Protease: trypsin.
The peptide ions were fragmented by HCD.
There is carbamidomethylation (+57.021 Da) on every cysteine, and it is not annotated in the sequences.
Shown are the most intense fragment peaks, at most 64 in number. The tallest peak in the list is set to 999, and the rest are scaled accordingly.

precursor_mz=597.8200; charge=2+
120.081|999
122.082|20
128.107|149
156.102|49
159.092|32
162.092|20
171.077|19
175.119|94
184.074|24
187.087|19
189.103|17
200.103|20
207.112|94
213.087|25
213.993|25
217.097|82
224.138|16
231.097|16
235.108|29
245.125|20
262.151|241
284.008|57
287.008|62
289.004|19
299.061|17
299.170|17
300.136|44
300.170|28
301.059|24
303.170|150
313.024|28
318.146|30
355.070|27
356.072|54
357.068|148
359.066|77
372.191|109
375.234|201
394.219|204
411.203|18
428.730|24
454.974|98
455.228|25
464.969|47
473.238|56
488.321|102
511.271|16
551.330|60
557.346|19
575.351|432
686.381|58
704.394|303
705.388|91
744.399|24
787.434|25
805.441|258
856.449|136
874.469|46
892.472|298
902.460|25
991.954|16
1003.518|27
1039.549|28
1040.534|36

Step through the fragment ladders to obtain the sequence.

Taking the precursor at m/z 597.8200 with its charge of 2+, we get a neutral mass of 1193.625 Da.

y series, C-terminal residue first, counted from water plus a proton (19.018):
y1 175.119: +156.101 = R
y2 262.151: +87.032 = S
y3 375.234: +113.083 = L/I
y4 488.321: +113.087 = L/I
y5 575.351: +87.030 = S
y6 704.394: +129.043 = E
y7 805.441: +101.047 = T
y8 892.472: +87.031 = S
y9 1039.549: +147.077 = F
From: last y ion; to: whole peptide (MH+); difference: 155.08 = L/I with the terminal +42.01

b series, reading in from the N-terminus, initial value a proton (1.007):
b1 156.102: +155.095 = L/I with the terminal +42.01
b2 303.170: +147.068 = F

matched_peptide = (+42.01)-IFSTESLLSR; calculated_mass = 1193.629 Da. Telling L from I takes more than these masses.

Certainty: 99%
Fragment assignments:
- 120.081: imm(F)
- 575.351: y5
- 704.394: y6
- 892.472: y8
- 805.441: y7
- 262.151: y2
- 394.219: y7-H2O++
- 375.234: y3
- 303.170: b2
- 128.107: a1
- 372.191: b3-H2O
- 488.321: y4
- 175.119: y1
- 207.112: int FS-CO
- 217.097: int FS-H2O
- 686.381: y6-H2O
- 473.238: b4-H2O
- 156.102: b1
- 874.469: y8-H2O
- 235.108: int FS
- 1039.549: y9
- 213.087: int TE-H2O
- 787.434: y7-H2O
- 245.125: y2-NH3
- 557.346: y5-H2O
- 231.097: int TE
- 511.271: y9-H2O++